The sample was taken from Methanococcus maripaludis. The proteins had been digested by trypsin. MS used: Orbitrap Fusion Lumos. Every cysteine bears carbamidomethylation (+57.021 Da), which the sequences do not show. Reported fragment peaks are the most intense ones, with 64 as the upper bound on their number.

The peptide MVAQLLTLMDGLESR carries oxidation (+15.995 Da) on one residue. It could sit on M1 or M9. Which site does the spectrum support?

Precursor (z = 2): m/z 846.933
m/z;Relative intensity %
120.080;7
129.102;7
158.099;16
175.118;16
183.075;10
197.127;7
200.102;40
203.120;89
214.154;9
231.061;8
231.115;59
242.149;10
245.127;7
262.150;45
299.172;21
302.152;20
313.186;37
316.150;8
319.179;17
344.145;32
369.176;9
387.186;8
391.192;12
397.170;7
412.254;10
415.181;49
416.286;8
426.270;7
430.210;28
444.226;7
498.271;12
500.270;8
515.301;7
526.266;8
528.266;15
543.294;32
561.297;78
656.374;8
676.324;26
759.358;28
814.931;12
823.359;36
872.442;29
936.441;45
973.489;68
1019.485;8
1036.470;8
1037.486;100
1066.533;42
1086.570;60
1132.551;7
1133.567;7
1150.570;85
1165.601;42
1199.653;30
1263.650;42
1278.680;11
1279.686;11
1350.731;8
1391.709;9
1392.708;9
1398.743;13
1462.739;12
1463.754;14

MVAQLLTLM[Oxidation]DGLESR, with M9 as the site. Judged by b2+ at 231.115, y9+ at 1037.486 and y10+ at 1150.570, the fit is to M9 and not to M1.

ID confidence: secure, 99%
Assigned peaks:
175.118: y1+
200.102: internal AQ
203.120: a2+
214.154: internal QL-CO
231.115: b2+
242.149: internal QL
262.150: y2+
299.172: internal VAQ
302.152: b3+
313.186: internal AQL
387.186: internal GLES
391.192: y3+
412.254: internal VAQL
415.181: internal DGLE
426.270: internal AQLL
430.210: b4+
515.301: a5+
526.266: b5-NH3+
543.294: b5+
561.297: y5+
656.374: b6+
676.324: y6+
759.358: y7-CH4SO+
814.931: parent-CH4SO++
823.359: y7+
872.442: y8-CH4SO+
936.441: y8+
973.489: y9-CH4SO+
1019.485: y9-H2O+
1037.486: y9+
1086.570: y10-CH4SO+
1132.551: y10-H2O+
1150.570: y10+
1199.653: y11-CH4SO+
1263.650: y11+
1391.709: y12+
1392.708: y12+ isotope
1398.743: y13-CH4SO+
1462.739: y13+
1463.754: y13+ isotope